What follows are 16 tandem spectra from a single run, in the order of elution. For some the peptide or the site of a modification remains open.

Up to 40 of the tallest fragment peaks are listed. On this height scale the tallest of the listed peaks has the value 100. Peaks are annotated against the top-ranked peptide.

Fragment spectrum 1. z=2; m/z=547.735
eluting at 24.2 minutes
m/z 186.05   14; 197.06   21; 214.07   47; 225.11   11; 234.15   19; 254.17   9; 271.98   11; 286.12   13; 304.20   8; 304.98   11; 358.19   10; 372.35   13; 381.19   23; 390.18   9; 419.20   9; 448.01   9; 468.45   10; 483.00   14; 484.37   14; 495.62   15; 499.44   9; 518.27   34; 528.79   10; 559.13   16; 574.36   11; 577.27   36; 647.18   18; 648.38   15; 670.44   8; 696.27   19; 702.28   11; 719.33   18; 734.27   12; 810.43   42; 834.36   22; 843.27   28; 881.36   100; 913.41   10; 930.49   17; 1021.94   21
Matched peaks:
* 234.15 = y2 +SK
* 381.19 = y3 +F
* 518.27 = y4 +H
* 719.33 = y6 +NS
* 834.36 = y7 +D
* 577.27 = b5
* 702.28 = y6-NH3
* 358.19 = b3-H2O
* 559.13 = b5-H2O
* 696.27 = b6-H2O
* 843.27 = b7-H2O
Peptide: EMDNSHFSK 98%
Modified residues: none
Neutral mass: 1093.455 Da

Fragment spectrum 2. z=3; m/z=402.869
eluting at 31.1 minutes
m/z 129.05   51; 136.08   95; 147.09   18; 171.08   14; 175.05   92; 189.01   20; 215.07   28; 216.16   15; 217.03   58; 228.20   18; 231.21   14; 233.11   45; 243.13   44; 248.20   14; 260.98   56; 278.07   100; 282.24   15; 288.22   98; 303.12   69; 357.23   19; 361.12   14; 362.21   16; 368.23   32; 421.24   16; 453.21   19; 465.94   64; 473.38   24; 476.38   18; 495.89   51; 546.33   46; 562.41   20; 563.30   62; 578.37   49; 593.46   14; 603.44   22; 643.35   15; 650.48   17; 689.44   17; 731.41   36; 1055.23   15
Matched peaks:
* 175.05 = y1 +R
* 303.12 = y2 +Q
* 473.38 = y4 +GI
* 731.41 = y6 +EE
* 495.89 = y8++ +MK
* 217.03 = b2 +TD
* 357.23 = y6-H2O++
* 421.24 = y7-H2O++
* 189.01 = a2
Peptide: TDMKEEGIQR 75%
Neutral mass: 1205.585 Da

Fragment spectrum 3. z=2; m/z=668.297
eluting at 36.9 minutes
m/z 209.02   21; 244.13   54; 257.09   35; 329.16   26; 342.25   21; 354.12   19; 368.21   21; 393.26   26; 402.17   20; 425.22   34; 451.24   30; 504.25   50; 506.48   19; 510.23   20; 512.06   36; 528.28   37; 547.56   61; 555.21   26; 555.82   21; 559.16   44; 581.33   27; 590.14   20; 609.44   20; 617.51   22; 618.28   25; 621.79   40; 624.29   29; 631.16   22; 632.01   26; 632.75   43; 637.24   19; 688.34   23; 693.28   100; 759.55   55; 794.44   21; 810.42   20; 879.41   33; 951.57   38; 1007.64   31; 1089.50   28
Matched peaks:
* 693.28 = y6
* 879.41 = y8 +AD
* 504.25 = y10++ +GA
* 329.16 = b4
* 528.28 = b7 +GAA
* 368.21 = b5-H2O
* 510.23 = b7-H2O
Peptide: GIASGAADC(cam)DEAAK 55%
Neutral mass: 1334.579 Da

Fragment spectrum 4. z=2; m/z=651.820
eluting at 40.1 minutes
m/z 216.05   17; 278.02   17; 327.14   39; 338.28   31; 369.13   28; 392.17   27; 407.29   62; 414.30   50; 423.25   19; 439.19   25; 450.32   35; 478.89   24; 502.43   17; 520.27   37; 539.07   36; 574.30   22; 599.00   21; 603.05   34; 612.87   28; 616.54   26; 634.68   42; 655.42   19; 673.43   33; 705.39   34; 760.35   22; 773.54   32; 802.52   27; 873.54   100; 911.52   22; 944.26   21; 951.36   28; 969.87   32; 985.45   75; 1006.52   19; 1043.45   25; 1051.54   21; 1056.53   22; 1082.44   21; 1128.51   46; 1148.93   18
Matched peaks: -
Peptide: not identified
Neutral mass: 1301.625 Da

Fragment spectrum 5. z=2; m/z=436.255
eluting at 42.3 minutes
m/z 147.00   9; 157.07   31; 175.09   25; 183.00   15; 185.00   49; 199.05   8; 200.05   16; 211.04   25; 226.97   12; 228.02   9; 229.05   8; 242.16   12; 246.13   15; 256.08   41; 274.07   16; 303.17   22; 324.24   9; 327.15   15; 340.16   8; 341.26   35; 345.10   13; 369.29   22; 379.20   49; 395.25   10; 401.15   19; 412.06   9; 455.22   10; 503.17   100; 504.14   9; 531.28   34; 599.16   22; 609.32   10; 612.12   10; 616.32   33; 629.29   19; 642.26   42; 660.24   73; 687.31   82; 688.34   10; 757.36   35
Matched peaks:
* 175.09 = y1 +R
* 303.17 = y2 +Q
* 503.17 = y4 +AE
* 616.32 = y5 +L
* 687.31 = y6 +A
* 185.00 = b2 +LA
* 256.08 = b3 +A
* 369.29 = b4 +L
* 157.07 = a2 or y1-H2O
* 504.14 = y4 isotope
* 688.34 = y6 isotope
Peptide: LAALAEQR 80%
Neutral mass: 870.495 Da

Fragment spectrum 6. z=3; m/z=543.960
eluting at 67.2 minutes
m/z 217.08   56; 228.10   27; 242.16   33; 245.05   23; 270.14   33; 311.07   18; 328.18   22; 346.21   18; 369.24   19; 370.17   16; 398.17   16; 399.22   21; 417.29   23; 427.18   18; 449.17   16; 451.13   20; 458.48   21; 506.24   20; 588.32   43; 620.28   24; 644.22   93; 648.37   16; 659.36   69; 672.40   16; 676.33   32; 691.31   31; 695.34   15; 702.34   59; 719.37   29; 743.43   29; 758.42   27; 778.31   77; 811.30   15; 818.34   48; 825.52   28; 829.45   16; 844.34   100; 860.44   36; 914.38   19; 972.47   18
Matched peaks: -
Peptide: none found
Neutral mass: 1628.858 Da

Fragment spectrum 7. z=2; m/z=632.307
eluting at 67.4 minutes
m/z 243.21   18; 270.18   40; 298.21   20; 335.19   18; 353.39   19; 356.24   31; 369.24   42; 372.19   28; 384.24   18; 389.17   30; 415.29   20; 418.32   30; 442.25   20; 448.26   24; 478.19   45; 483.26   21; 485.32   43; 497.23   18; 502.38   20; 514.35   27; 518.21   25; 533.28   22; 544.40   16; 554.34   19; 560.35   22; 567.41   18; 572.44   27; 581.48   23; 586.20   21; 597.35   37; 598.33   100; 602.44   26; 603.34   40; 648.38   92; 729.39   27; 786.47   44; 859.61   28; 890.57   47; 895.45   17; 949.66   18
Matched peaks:
* 418.32 = y3 +QDR
* 729.39 = y6 +IPT
* 786.47 = y7 +G
* 949.66 = y8 +Y
* 478.19 = b4
* 648.38 = b6 +GI
* 298.21 = b3-NH3
* 518.21 = b5-NH3
Peptide: AENYGIPTQDR 85%
Modified residues: none
Neutral mass: 1262.599 Da

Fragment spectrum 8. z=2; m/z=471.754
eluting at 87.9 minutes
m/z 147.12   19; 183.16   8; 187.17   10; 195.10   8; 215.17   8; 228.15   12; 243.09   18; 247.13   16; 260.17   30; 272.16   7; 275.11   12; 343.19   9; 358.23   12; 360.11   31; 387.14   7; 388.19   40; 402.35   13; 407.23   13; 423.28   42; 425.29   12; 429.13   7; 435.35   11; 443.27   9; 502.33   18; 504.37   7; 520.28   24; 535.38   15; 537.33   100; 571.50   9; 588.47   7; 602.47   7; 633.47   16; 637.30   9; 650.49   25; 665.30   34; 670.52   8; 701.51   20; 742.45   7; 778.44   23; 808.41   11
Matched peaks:
* 147.12 = y1 +K
* 260.17 = y2 +L
* 423.28 = y3 +Y
* 537.33 = y4 +N
* 650.49 = y5 +I
* 407.23 = y6++ +Y
* 520.28 = b4
* 275.11 = b2-H2O
* 388.19 = b3-H2O
* 502.33 = b4-H2O
* 665.30 = b5-H2O
* 778.44 = b6-H2O
Peptide: EYINYLK 98%
Modified residues: none
Neutral mass: 941.493 Da

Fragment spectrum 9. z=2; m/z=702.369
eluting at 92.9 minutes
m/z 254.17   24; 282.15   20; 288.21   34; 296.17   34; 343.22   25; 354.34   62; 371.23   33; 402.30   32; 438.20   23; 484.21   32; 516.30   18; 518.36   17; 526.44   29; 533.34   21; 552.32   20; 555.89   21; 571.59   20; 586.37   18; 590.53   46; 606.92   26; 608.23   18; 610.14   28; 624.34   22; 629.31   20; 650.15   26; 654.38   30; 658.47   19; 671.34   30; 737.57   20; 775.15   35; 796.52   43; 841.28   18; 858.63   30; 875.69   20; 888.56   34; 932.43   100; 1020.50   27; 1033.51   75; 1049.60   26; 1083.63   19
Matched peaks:
* 402.30 = y3 +VQR
* 533.34 = y4 +M
* 438.20 = y8++
* 932.43 = y9 +G
* 1033.51 = y10 +T
* 371.23 = b4
* 586.37 = b7 +TGG
* 516.30 = y4-NH3
* 254.17 = b3-H2O
* 796.52 = b9-H2O
* 1083.63 = b12-H2O
* 343.22 = a4
Peptide: VATVTGGDLGMVQR 80%
Neutral mass: 1402.723 Da

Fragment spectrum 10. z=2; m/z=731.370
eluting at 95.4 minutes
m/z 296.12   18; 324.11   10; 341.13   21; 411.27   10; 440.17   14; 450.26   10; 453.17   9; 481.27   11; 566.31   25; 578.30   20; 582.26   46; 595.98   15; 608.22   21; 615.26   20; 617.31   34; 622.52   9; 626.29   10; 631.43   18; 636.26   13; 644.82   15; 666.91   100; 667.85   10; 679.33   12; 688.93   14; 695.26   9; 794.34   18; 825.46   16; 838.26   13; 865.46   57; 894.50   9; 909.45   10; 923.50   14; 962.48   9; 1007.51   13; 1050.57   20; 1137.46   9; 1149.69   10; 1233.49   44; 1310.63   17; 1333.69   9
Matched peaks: -
Peptide: no peptide assigned
Neutral mass: 1460.725 Da

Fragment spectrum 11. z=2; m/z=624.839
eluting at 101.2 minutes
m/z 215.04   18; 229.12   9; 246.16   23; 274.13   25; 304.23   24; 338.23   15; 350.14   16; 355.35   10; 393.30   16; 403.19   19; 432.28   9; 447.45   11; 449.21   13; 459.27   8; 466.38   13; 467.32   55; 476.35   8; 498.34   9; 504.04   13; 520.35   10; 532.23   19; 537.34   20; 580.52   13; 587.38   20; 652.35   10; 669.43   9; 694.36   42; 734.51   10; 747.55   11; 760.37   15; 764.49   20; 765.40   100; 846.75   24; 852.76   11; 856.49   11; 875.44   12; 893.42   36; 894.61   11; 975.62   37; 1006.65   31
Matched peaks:
* 304.23 = y2 +ER
* 467.32 = y3 +Y
* 580.52 = y4 +L
* 694.36 = y5 +N
* 765.40 = y6 +A
* 893.42 = y7 +Q
* 447.45 = y7++
* 1006.65 = y8 +L
* 504.04 = y8++
* 669.43 = b6
* 449.21 = y3-H2O
* 875.44 = y7-H2O
* 338.23 = b3-H2O
* 466.38 = b4-H2O
* 537.34 = b5-H2O
* 652.35 = b6-NH3
* 764.49 = b7-H2O
* 215.04 = a2
* 894.61 = y7 isotope
Peptide: EILQANLYER 99%
Modified residues: none
Neutral mass: 1247.663 Da

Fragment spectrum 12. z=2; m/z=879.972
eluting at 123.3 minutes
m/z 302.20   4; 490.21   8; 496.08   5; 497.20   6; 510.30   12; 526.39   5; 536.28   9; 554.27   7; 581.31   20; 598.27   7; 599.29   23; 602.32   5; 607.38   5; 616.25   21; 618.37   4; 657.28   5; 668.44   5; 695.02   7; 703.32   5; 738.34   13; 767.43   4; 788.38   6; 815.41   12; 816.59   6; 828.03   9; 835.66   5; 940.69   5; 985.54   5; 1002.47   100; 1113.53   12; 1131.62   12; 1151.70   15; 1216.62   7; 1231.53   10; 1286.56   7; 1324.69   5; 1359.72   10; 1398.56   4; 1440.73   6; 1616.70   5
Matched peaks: -
Peptide: no reliable match
Neutral mass: 1757.929 Da

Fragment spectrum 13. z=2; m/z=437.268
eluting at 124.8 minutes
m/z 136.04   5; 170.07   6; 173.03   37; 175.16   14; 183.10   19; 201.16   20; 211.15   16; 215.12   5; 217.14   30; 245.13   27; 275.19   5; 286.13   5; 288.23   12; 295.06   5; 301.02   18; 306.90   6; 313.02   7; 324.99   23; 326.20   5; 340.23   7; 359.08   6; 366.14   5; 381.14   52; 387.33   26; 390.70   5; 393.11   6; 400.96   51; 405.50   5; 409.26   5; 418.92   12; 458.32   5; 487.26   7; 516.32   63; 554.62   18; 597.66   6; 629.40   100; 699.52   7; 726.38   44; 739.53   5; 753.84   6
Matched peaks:
* 175.16 = y1 +R
* 288.23 = y2 +L
* 387.33 = y3 +V
* 516.32 = y4 +E
* 629.40 = y5 +L
* 726.38 = y6 +P
* 245.13 = b2 +FP
* 487.26 = b4 +LE
* 699.52 = b6 +VL
* 340.23 = b3-H2O
* 217.14 = a2
Peptide: FPLEVLR 95%
Modified residues: none
Neutral mass: 872.521 Da

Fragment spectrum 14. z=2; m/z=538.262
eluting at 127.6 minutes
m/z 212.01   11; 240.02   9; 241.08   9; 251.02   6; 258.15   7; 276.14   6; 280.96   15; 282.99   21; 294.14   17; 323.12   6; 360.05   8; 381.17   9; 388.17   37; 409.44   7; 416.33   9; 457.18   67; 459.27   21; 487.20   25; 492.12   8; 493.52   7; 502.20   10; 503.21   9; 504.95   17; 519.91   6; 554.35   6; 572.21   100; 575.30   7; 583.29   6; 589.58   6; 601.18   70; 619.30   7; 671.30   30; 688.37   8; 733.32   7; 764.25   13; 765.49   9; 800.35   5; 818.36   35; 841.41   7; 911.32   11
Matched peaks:
* 294.14 = y2 +FK
* 457.18 = y3 +Y
* 572.21 = y4 +D
* 671.30 = y5 +V
* 818.36 = y6 +F
* 258.15 = b2 +QE
* 619.30 = b5 +FVD
* 276.14 = y2-H2O
* 554.35 = y4-H2O
* 800.35 = y6-H2O
* 240.02 = b2-H2O
* 388.17 = b3-NH3
* 487.20 = b4-NH3
* 601.18 = b5-H2O
* 764.25 = b6-H2O
* 911.32 = b7-H2O
Peptide: QEFVDYFK 95%
Modified residues: none
Organism: Leishmania donovani
Neutral mass: 1074.509 Da

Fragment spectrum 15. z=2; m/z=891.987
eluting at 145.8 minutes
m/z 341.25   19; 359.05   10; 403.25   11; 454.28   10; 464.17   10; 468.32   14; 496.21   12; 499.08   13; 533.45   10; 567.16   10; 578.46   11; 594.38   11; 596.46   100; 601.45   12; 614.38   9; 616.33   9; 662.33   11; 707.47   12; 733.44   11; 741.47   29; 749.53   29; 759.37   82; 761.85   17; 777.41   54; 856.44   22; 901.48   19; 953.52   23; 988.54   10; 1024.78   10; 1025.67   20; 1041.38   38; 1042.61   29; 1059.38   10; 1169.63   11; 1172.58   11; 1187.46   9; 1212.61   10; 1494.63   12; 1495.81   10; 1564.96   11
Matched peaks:
* 499.08 = y5
* 596.46 = y6 +P
* 953.52 = y10
* 1024.78 = y11 +A
* 759.37 = b7
* 901.48 = b9 +AA
* 988.54 = b10 +S
* 1059.38 = b11 +A
* 1187.46 = b12 +Q
* 1494.63 = b15 +PPI
* 578.46 = y6-H2O
* 707.47 = y7-NH3
* 777.41 = y8-H2O
* 741.47 = b7-H2O
* 1041.38 = b11-H2O
* 1169.63 = b12-H2O
* 403.25 = a4
* 1495.81 = b15 isotope
Peptide: (ac)-MLSGNTIAASAQPPIAAK 90%
Modified residues: acetylation on the N-terminus
Neutral mass: 1781.959 Da

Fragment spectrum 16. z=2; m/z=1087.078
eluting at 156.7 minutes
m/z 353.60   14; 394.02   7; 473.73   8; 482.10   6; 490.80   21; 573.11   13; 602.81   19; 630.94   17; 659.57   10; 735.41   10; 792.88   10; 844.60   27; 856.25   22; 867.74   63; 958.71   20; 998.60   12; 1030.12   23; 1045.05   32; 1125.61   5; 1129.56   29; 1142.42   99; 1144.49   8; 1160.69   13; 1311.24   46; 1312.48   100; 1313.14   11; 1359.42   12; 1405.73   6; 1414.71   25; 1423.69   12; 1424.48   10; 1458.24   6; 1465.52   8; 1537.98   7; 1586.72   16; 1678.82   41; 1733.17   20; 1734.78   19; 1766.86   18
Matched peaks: -
Peptide: no peptide assigned
Neutral mass: 2172.141 Da

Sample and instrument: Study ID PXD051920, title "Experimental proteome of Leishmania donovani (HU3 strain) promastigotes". Organism(s): Leishmania donovani. Digested with trypsin. The instrument used was LTQ Orbitrap Velos. MS2 resolution: low (0.5 m/z tolerance).